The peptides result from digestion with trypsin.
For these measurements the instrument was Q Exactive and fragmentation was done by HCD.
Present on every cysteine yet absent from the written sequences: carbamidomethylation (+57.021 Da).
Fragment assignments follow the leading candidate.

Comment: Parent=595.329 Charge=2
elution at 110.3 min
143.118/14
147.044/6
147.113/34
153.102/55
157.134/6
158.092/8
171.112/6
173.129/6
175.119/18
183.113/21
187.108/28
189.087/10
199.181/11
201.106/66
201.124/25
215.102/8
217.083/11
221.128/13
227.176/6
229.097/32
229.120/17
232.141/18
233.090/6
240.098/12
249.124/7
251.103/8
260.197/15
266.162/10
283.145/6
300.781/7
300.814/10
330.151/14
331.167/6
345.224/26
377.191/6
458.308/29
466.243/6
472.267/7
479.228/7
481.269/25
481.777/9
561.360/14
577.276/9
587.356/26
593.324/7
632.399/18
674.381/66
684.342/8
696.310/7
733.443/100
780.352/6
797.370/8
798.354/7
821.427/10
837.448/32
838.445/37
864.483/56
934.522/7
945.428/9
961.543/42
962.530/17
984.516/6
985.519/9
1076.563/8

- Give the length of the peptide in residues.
  It contains 11 residues.

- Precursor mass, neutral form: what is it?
  The expression (m/z − 1.00728) × 2 evaluates to 1188.643 Da.

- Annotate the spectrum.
  y1 at 147.113 | a2 at 201.124 | b2 at 229.120 | y2 at 260.197 | int PMT at 330.151 | y9-H2O²⁺ at 472.267 | y9²⁺ at 481.269 | y5 at 561.360 | y6 at 632.399 | y7 at 733.443 | y8 at 864.483 | y9 at 961.543 | y10 at 1076.563

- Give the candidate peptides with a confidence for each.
  LDPMTATSLLK
P(correct): 99%

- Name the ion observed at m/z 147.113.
  Peak m/z 147.113 -> y1: the last residue (K), charge 1+.